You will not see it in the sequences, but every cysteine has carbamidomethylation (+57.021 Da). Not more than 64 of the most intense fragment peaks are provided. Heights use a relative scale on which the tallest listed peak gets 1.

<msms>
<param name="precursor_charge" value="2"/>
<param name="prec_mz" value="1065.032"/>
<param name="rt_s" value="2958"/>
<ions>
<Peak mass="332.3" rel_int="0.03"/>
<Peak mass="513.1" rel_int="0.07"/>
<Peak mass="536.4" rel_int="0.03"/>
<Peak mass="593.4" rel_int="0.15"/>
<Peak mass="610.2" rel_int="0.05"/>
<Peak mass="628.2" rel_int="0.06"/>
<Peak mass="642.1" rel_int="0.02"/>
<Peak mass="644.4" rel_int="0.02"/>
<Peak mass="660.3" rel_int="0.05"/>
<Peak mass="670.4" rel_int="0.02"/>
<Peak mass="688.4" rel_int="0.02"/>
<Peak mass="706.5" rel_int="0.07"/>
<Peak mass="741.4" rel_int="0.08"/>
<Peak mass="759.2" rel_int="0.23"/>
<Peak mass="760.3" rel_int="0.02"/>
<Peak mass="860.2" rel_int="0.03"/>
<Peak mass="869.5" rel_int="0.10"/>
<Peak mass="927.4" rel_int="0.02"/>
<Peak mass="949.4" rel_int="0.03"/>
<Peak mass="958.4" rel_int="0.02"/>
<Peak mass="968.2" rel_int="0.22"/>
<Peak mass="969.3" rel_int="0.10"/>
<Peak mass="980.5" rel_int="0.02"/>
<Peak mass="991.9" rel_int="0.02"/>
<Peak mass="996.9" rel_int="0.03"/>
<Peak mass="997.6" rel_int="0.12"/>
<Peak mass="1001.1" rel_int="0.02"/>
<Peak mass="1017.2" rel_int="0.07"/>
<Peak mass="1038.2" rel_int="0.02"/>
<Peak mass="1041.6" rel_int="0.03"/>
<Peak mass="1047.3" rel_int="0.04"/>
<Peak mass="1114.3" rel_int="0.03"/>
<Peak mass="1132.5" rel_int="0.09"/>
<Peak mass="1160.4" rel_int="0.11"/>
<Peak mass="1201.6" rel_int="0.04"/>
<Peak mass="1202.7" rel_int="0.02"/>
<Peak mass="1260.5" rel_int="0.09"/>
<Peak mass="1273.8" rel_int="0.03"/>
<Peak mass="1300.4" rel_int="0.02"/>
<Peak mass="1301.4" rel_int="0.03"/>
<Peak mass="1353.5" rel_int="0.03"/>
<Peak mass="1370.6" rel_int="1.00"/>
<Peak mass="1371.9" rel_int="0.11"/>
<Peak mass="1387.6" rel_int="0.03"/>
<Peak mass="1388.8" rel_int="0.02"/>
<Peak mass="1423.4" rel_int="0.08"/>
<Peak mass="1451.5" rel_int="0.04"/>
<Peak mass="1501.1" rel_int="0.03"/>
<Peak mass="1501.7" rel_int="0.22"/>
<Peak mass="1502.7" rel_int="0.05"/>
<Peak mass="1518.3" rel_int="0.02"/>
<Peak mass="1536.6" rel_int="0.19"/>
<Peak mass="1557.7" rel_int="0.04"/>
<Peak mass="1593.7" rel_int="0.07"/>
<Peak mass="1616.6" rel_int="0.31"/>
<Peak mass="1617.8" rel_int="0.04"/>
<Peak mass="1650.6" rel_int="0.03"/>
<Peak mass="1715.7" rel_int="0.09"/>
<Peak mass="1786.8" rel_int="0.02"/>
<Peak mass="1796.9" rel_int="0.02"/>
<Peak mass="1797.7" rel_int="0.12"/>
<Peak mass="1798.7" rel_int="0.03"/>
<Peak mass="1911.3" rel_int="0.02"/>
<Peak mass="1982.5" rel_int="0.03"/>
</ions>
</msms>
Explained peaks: y5 536.4; y8 869.5; y10 1160.4; y12 1370.6; y13 1501.7; y14 1616.6; y15 1715.7; y16 1786.8; y17^2 958.4; b6 513.1; b7 628.2; b8 759.2; b11 1132.5; b12 1260.5; b14 1536.6; b15 1593.7; b16 1650.6; b17 1797.7; y9-NH3 980.5; y17-H2O^2 949.4; b7-H2O 610.2; b8-H2O 741.4; b11-H2O 1114.3; b8 13C 760.3; y13 13C 1502.7; b17 13C 1798.7
Candidate peptides:
1. AAAEAVDMPLYQYLGGFNAK	0.90
Mods: none
Intensity explained: 65%
Bonds covered: 13 of 19
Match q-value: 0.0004
Measured neutral mass: 2128.049 Da
Stretches of unproven order: P9-L10, Y13-L14, N18-K20

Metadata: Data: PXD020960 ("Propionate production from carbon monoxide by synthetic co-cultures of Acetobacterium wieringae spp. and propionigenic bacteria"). The study's record names Acetobacterium wieringae and Anaerotignum neopropionicum DSM 3847. Experimental condition: strain: Acetobacterium wieringae strain JM + Anaerotignum neopropionicum DSM 3847; material: cell pellet; treatment: carbon monoxide with 20 mM acetate; medium: basal medium with 1 mM formate, 0.1 g/L yeast extract, 20 mM acetate, CO/N2/CO2 (50:30:20) headspace; time: day 15; extract: SDS lysate, in-gel trypsin digest; fraction: gel slice 2. Enzymatic digestion was performed using trypsin. These are CID spectra acquired on LTQ Orbitrap. Fragment m/z values are accurate only to about 0.5.